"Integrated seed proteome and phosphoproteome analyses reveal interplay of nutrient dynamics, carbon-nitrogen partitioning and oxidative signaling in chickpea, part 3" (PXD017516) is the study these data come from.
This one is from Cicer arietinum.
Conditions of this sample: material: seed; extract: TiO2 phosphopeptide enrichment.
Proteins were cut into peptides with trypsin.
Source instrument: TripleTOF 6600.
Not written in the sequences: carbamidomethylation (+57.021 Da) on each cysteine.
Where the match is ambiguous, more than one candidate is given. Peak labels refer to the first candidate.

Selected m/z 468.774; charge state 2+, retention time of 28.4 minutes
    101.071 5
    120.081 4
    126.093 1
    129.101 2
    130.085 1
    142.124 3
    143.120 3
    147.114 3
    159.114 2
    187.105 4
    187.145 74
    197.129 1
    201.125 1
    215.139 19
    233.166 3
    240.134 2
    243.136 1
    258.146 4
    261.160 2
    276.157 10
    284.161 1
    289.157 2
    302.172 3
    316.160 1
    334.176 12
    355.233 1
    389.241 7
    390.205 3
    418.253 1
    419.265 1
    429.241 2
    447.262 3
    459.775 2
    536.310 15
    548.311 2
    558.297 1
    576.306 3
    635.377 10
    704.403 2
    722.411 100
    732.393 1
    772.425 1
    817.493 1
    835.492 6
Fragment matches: 120.081 [Imm-F], 129.101 [y1-H2O], 130.085 [y1-NH3], 147.114 [y1], 187.145 [a2], 197.129 [b2-H2O], 201.125 [int LS], 215.139 [b2], 233.166 [int FL-CO], 243.136 [int LE], 258.146 [y2-H2O], 261.160 [int FL], 276.157 [y2], 284.161 [b3-H2O], 302.172 [b3], 334.176 [int SVF], 389.241 [y3], 390.205 [int FLE], 418.253 [y7++], 447.262 [int LSVF], 459.775 [parent-H2O++], 536.310 [y4], 548.311 [b5], 635.377 [y5], 704.403 [y6-H2O], 722.411 [y6], 772.425 [b7-H2O], 817.493 [y7-H2O], 835.492 [y7]
Possible identities: {"TLSVFLEK": "99%"}
PTMs: none; Formula: C44H73N9O13; Share of listed intensity explained: 90%; Backbone bonds with an ion: 7 of 7; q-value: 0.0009; Protein: 6-phosphogluconate dehydrogenase, decarboxylating (LOC101509898, A0A1S2XNB3); Organism: Cicer arietinum; Stretches of unproven order: none